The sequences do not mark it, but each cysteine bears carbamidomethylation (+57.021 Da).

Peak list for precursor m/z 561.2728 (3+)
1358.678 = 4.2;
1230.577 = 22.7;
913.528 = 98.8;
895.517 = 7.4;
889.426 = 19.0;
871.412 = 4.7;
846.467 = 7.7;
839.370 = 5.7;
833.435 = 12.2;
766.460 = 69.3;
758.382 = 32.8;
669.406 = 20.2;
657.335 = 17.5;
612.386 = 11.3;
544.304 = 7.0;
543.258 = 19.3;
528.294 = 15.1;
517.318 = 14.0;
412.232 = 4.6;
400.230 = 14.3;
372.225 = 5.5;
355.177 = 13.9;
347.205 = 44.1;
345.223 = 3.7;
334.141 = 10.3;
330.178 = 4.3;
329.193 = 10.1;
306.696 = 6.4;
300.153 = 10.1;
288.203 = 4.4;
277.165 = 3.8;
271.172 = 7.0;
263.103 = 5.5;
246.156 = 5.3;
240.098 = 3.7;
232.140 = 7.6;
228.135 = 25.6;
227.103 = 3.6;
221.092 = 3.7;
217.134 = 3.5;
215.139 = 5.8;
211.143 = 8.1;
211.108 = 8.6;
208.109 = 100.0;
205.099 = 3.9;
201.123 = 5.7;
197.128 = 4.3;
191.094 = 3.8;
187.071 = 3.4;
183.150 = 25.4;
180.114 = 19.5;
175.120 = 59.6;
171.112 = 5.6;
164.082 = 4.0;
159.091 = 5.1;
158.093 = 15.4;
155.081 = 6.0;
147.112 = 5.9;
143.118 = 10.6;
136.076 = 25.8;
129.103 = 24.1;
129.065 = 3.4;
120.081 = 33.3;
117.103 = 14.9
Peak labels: 175.12 is y1+, 329.19 is y3+, 400.23 is y4+, 528.29 is y5+, 657.34 is y6+, 758.38 is y7+, 889.43 is y8+, 228.14 is b2+, 158.09 is y1-NH3+, 871.41 is y8-H2O+, 211.11 is b2-NH3+, 136.08 is imm. Y
Match: VQIGYTMMTEQAGPR
How sure: confident
Not ruled out: nothing close
Mods: none | Calculated mass: 1680.7964 Da | Mass error: +0.1 ppm | Share of listed intensity explained: 25% | Bonds covered: 8 of 14 | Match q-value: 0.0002 | Taxon: Streptomyces rimosus | Order not shown by the fragments: V1-Q2, I3-M7, G13-P14

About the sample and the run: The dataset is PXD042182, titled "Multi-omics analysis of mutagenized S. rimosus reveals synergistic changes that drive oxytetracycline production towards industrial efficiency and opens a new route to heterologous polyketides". organism=Streptomyces rimosus subsp. rimosus. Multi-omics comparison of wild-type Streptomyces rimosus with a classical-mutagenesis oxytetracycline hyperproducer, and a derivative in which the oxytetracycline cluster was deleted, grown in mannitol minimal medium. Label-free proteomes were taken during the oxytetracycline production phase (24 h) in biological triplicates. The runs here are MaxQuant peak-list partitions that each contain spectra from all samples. Conditions of this sample: material: cells. Enzymatic digestion was performed using trypsin. Spectra were acquired on Q Exactive HF. These are deconvoluted peaks, so an ion of higher charge, the precursor included, can appear at its 1+ m/z.